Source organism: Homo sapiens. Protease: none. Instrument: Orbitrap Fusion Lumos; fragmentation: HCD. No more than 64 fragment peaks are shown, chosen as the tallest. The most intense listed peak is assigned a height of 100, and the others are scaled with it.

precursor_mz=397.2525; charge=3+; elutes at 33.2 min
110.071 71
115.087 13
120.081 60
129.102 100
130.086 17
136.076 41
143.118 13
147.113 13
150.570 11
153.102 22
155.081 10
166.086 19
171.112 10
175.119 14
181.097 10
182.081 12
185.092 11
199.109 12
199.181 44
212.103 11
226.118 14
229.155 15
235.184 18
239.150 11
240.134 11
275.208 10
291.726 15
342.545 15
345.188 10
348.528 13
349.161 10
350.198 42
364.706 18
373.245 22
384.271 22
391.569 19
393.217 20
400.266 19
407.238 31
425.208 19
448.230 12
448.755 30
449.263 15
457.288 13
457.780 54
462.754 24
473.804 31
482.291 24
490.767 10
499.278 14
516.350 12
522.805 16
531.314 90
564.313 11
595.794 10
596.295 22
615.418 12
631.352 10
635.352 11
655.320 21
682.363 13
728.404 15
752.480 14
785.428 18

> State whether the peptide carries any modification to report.
No modifications to list.

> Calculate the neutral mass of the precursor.
The neutral mass is 1188.736 Da, from (m/z − 1.00728) × 3.

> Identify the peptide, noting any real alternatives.
LLPNHVLQKK
Posterior probability: 99%

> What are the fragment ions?
129.102  y(1)-H2O
110.071  immonium H
199.181  a(2)
482.291  y(8)(2+)
130.086  y(1)-NH3
752.480  y(6)
147.113  y(1)
615.418  y(5)
516.350  y(4)
275.208  y(2)

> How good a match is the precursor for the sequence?
The calculated m/z is 397.2520, so the error is +1.2 ppm.

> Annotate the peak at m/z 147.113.
m/z 147.113 is identified as y(1), representing the last residue (K), charge 1+.